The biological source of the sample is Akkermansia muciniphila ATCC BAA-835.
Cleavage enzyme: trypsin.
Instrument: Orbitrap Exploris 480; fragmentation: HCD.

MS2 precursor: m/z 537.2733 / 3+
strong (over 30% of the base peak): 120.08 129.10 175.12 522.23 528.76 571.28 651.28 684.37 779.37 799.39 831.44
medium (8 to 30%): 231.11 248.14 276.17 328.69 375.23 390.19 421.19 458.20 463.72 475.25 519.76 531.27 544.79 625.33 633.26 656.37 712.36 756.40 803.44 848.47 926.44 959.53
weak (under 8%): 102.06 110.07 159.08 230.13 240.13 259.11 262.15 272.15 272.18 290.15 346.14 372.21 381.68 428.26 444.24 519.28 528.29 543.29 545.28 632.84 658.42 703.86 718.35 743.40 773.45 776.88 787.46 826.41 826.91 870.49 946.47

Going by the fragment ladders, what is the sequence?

Neutral mass 1608.798 Da (precursor m/z 537.2733, 3+).

y ions, from the C-terminus, starting at water plus a proton (19.018):
y1 175.12: +156.10 = R
y2 290.15: +115.03 = D
y3 421.19: +131.04 = M
y4 522.23: +101.04 = T
y5 651.28: +129.05 = E
y6 779.37: +128.09 = K
y7 926.44: +147.07 = F
MH+ - last y ion: 683.37 = an unresolved gap

Series: b; read from: N-terminus; start: a proton (1.007):
b 458.20: +457.19 = an unresolved gap
b 571.28: +113.08 = L/I
b 684.37: +113.09 = L/I
b 831.44: +147.07 = F
b 959.53: +128.09 = K

Sequence with mass gaps: (457.19 Da)LLFKETMDR. Each L may be isoleucine.

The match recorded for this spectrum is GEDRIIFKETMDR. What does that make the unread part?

457.19: GEDR, 457.192 by calculation
The whole peptide comes to 1608.793 Da, against 1608.798 measured.

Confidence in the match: confident
Fragment matches: [(102.06, "immonium E"), (120.08, "immonium F"), (159.08, "a2"), (175.12, "y1"), (276.17, "internal-FK"), (290.15, "y2"), (381.68, "y6-NH3²⁺"), (390.19, "y6²⁺"), (421.19, "y3"), (458.20, "b4"), (463.72, "y7²⁺"), (475.25, "y11³⁺"), (522.23, "y4"), (531.27, "parent-H2O³⁺"), (543.29, "a5"), (544.79, "b9²⁺"), (571.28, "b5"), (633.26, "y5-H2O"), (651.28, "y5"), (656.37, "a6"), (684.37, "b6"), (703.86, "y11-NH3²⁺"), (718.35, "b12²⁺"), (779.37, "y6"), (803.44, "a7"), (831.44, "b7"), (926.44, "y7"), (959.53, "b8")]